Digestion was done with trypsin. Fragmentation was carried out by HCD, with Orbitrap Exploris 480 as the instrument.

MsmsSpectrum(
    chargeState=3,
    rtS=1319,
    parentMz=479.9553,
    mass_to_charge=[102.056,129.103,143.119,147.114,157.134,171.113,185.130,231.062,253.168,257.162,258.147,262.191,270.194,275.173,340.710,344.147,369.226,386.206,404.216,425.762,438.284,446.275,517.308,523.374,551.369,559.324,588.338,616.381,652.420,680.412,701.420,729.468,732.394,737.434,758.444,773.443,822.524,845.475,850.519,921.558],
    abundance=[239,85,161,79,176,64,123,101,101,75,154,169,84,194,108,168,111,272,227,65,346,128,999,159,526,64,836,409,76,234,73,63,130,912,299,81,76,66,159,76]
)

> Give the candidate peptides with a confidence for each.
1) LRPALEGLAIEQK (99%)

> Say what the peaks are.
m/z 737.434: b7
m/z 588.338: y5
m/z 551.369: b5
m/z 438.284: b4
m/z 758.444: y7
m/z 386.206: y3-H2O
m/z 102.056: imm(E)
m/z 680.412: b6
m/z 404.216: y3
m/z 275.173: y2
m/z 157.134: int. AL-CO
m/z 143.119: int. GL-CO
m/z 523.374: a5
m/z 850.519: b8
m/z 258.147: y2-NH3
m/z 185.130: int. AL
m/z 340.710: b6++
m/z 253.168: b2-NH3
m/z 129.103: y1-H2O
m/z 270.194: b2
m/z 147.114: y1
m/z 652.420: a6
m/z 822.524: a8
m/z 921.558: b9
m/z 257.162: y2-H2O
m/z 701.420: y6
m/z 425.762: b8++
m/z 171.113: int. GL
Further peaks fit a co-eluting peptide: DDLVASIAR (2+, m/z 480.26): b2 231.062, b3 344.147, y4 446.275, y5 517.308, y6 616.381, y7 729.468